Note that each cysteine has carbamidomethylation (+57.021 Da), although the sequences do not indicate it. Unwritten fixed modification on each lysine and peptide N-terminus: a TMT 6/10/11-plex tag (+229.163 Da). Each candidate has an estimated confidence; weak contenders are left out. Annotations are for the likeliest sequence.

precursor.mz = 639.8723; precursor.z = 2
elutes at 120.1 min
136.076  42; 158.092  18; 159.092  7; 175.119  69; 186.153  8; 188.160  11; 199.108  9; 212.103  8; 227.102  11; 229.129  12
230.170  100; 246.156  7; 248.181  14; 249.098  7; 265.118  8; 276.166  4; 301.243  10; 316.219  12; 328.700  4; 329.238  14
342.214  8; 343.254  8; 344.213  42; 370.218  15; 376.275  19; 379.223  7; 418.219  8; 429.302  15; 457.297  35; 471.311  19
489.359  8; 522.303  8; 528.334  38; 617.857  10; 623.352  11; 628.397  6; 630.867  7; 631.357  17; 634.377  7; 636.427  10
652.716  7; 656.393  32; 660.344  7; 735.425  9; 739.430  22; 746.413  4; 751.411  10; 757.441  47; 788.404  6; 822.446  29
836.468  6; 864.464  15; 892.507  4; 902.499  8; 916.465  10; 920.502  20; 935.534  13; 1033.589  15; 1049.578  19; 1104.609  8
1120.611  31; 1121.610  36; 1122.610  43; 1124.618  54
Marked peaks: 175.119 -> y1 | 246.156 -> y2 | 522.303 -> y4 | 623.352 -> y5 | 751.411 -> y6 | 822.446 -> y7 | 935.534 -> y8 | 344.213 -> b1 | 457.297 -> b2 | 528.334 -> b3 | 656.393 -> b4 | 757.441 -> b5 | 920.502 -> b6 | 1033.589 -> b7 | 158.092 -> y1-NH3 | 229.129 -> y2-NH3 | 342.214 -> y3-NH3 | 739.430 -> b5-H2O | 902.499 -> b6-H2O | 316.219 -> a1 | 429.302 -> a2 | 628.397 -> a4 | 892.507 -> a6 | 630.867 -> p-H2O++ | 631.357 -> p-NH3++ | 265.118 -> internal TY | 136.076 -> imm Y | 230.170 -> whole tag
Sequence: NLAQTYLAR
ID confidence: 99%
Calculated mass: 1277.7295 Da
Mass error: +0.4 ppm
Share of listed intensity explained: 58%
Backbone bonds with an ion: 8 of 8
Protein match: Protein PML (PML, P29590)
Position in protein: 728-736
Species: Homo sapiens
Neutral mass: 1277.730 Da
Stretches of unproven order: none

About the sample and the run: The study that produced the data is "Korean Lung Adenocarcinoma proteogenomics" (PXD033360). The sample is from Homo sapiens. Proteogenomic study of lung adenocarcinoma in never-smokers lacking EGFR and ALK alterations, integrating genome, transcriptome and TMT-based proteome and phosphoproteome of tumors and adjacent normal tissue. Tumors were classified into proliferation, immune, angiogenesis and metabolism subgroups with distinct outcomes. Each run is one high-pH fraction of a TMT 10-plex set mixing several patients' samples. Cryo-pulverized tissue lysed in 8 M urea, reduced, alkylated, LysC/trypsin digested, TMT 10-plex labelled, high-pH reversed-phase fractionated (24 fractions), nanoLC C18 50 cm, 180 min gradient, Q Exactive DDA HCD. Recorded for this sample: material: lung tissue; clinical group: never-smoker lung adenocarcinoma without EGFR or ALK alteration; extract: tryptic peptides, high-pH reversed-phase fraction, global proteome; fraction: 10. Proteins were cut into peptides with trypsin. Recorded with HCD fragmentation (instrument: Q Exactive).